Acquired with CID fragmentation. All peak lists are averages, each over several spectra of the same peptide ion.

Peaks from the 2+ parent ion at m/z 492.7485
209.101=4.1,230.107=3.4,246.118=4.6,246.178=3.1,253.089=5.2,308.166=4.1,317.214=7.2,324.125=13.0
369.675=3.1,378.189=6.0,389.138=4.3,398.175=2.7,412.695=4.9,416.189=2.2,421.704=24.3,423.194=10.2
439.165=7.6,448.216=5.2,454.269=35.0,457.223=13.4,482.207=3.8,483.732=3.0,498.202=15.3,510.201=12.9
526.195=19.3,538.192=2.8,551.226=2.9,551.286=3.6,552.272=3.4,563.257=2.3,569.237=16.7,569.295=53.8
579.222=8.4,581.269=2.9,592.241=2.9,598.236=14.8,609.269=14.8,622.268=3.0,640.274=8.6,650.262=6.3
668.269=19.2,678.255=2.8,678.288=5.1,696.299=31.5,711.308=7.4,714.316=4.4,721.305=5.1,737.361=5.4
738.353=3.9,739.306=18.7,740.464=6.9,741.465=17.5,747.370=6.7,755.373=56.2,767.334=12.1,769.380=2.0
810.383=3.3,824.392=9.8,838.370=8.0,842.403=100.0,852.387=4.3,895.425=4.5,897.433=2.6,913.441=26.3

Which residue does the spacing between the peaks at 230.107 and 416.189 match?
The gap is 186.082, which matches tryptophan (W), residue mass 186.079.

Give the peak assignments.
{"246.178": "y2+", "317.214": "y3+", "454.269": "y4+", "569.295": "y5+", "755.373": "y6+", "378.189": "y6++", "842.403": "y7+", "421.704": "y7++", "913.441": "y8+", "457.223": "y8++", "230.107": "b3+", "416.189": "b4+", "668.269": "b6+", "739.306": "b7+", "838.370": "b8+", "551.286": "y5-H2O+", "552.272": "y5-NH3+", "737.361": "y6-H2O+", "738.353": "y6-NH3+", "369.675": "y6-NH3++", "824.392": "y7-H2O+", "412.695": "y7-H2O++", "895.425": "y8-H2O+", "448.216": "y8-H2O++", "398.175": "b4-H2O+", "650.262": "b6-H2O+", "640.274": "a6+", "711.308": "a7+", "810.383": "a8+", "483.732": "precursor-H2O++", "209.101": "internal HA", "253.089": "internal DH", "308.166": "internal HAV", "324.125": "internal DHA", "389.138": "internal SWD", "423.194": "internal DHAV", "439.165": "internal WDH", "510.201": "internal WDHA", "526.195": "internal SWDH"}

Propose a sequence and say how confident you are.
#1 AASWDHAVK | almost certain

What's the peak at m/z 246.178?
The m/z 246.178 peak is y2+, meaning the last 2 residues (VK), charge 1+.

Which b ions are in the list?
b3, b4, b6, b7 and b8.